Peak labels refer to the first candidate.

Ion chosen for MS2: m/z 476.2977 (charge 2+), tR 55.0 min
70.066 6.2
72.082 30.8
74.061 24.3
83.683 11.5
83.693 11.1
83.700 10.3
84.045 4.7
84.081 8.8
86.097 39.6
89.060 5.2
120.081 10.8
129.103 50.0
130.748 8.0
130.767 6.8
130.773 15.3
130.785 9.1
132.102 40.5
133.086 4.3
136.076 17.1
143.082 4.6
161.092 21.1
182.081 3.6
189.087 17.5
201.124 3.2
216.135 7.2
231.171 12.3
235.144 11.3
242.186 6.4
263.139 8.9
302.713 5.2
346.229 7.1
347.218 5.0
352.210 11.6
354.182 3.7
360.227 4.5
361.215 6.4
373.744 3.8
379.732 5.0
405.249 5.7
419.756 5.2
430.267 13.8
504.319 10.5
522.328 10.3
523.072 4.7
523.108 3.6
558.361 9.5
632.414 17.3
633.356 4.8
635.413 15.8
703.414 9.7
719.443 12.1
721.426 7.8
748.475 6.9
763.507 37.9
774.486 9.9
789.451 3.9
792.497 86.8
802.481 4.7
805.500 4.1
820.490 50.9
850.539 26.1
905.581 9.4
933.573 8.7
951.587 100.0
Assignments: 132.102 [y1 +L], 231.171 [y2 +V], 522.328 [y4 +KY], 635.413 [y5 +L], 763.507 [y6 +K], 850.539 [y7 +S], 189.087 [b2 +TS], 430.267 [b4 +KL], 558.361 [b5 +K], 721.426 [b6 +Y], 361.215 [b6(2+)], 820.490 [b7 +V], 504.319 [y4-H2O], 373.744 [y6-NH3(2+)], 703.414 [b6-H2O], 352.210 [b6-H2O(2+)], 802.481 [b7-H2O], 74.061 [a1], 161.092 [a2], 792.497 [a7], 951.587 [p], 216.135 [internal SK], 235.144 [internal YV-CO], 242.186 [internal KL], 263.139 [internal YV], 405.249 [internal LKY], 72.082 [immonium V], 84.081 [immonium K-NH3], 86.097 [immonium L/I], 136.076 [immonium Y]
Possible identities:
1. TSKLKYVL, very strong, 99%
Mods: none
Calculated monoisotopic mass: 950.5801 Da
Error: +0.8 ppm
Matched intensity: 70%
Protein: YTH domain-containing protein 1 (YTHDC1, Q96MU7)
Measured neutral mass: 950.581 Da
Stretches of unproven order: none

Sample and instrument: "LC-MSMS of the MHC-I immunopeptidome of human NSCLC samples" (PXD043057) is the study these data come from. The sample was taken from Homo sapiens. The sample: material: lung tumor tissue; clinical group: non-small cell lung carcinoma; extract: MHC class I immunoprecipitation (W6/32), eluted peptides. Proteolytic digestion was not part of the sample preparation. Instrument for these spectra: orbitrap.